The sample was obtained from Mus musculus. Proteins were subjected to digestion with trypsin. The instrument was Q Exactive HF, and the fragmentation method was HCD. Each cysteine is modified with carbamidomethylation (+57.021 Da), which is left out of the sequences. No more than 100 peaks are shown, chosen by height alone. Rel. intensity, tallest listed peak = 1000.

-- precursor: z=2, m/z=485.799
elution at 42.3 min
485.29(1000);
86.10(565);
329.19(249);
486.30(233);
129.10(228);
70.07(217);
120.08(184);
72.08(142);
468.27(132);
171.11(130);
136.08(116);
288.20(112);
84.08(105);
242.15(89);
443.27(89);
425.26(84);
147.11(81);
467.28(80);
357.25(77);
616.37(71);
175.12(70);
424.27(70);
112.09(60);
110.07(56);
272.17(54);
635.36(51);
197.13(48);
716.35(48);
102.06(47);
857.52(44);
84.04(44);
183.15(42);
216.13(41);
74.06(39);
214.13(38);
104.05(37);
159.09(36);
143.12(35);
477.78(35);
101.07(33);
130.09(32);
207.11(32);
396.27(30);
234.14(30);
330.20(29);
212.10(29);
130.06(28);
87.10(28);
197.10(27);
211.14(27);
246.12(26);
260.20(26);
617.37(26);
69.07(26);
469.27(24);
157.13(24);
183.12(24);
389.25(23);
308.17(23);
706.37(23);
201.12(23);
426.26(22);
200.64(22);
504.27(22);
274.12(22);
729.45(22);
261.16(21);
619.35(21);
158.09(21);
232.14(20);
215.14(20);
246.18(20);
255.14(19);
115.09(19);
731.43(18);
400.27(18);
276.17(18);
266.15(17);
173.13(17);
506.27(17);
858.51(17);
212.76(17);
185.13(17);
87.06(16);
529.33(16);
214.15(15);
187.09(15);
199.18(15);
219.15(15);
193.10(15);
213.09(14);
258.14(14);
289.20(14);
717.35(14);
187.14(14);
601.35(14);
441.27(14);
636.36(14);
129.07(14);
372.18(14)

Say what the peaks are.
147.11 -> y1 | 260.20 -> y2 | 357.25 -> y3 | 529.33 -> y5 | 616.37 -> y6 | 729.45 -> y7 | 171.11 -> b2 | 242.15 -> b3 | 129.10 -> y1-H2O | 130.09 -> y1-NH3 | 441.27 -> y4-NH3 | 143.12 -> a2 | 214.15 -> a3 | 70.07 -> immonium P | 74.06 -> immonium T | 84.08 -> immonium K-NH3 | 86.10 -> immonium L/I | 87.10 -> immonium L/I+i | 617.37 -> y6+i

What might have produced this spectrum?
IGALSATPLK
Assignment confidence: 99%